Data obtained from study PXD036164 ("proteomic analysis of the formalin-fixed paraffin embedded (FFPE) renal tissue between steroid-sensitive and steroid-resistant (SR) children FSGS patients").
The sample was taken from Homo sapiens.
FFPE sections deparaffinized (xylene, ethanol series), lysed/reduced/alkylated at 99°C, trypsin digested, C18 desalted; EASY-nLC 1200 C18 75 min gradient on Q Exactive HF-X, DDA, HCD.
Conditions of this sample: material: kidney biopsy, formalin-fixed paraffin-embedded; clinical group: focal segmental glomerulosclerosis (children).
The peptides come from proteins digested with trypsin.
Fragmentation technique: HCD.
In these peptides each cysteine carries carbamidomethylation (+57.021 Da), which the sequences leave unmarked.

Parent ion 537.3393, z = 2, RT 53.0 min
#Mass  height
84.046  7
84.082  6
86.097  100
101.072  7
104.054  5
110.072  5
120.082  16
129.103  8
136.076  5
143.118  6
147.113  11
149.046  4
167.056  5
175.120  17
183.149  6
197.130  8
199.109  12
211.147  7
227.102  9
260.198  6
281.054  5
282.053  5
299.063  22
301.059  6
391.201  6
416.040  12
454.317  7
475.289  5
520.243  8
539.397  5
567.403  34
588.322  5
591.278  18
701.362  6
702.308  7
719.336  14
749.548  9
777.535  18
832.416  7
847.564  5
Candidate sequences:
1) PETFLIIIK, long shot, 25%
Fragment annotation: 86.097 -> immonium L/I, 120.082 -> immonium F, 199.109 -> a2, 147.113 -> y1, 227.102 -> b2, 129.103 -> y1-H2O, 84.046 -> immonium E-H2O, 260.198 -> y2, 84.082 -> immonium K-NH3, 847.564 -> y7, 475.289 -> internal-TFLI